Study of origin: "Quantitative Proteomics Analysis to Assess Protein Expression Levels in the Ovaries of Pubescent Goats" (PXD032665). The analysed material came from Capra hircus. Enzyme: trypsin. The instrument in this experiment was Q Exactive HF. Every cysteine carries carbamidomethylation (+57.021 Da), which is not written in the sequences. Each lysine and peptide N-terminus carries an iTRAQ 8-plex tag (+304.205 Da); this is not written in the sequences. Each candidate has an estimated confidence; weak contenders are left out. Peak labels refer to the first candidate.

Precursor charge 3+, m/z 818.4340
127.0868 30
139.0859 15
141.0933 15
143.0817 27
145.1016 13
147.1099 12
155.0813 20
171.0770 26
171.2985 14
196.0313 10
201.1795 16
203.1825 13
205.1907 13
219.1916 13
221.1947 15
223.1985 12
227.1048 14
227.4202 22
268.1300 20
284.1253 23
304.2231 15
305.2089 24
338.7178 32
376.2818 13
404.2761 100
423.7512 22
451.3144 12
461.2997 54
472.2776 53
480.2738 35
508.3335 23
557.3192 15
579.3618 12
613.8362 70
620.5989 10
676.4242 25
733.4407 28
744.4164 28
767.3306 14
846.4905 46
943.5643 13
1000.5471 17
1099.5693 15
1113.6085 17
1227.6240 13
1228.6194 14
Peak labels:
127.0868 int(GP-CO)
143.0817 int(GP[Oxidation]-CO)
155.0813 int(GP)
171.0770 int(GP[Oxidation])
268.1300 int(P[Oxidation]GP)
284.1253 int(GP[Oxidation]P[Oxidation])
305.2089 cleaved tag
338.7178 y4²⁺
376.2818 a1
404.2761 b1
423.7512 y6²⁺
451.3144 y1
461.2997 b2
472.2776 y7²⁺
508.3335 y2
557.3192 y9²⁺
613.8362 y10²⁺
676.4242 y4
733.4407 y5
744.4164 b5
846.4905 y6
943.5643 y7
1099.5693 b9
1113.6085 y9
1227.6240 b11
1228.6194 b11 13C
Leading candidate: VGP[Oxidation]P[Oxidation]GPSGNAGP[Oxidation]P[Oxidation]GPP[Oxidation]GPAGK
Confidence: 65%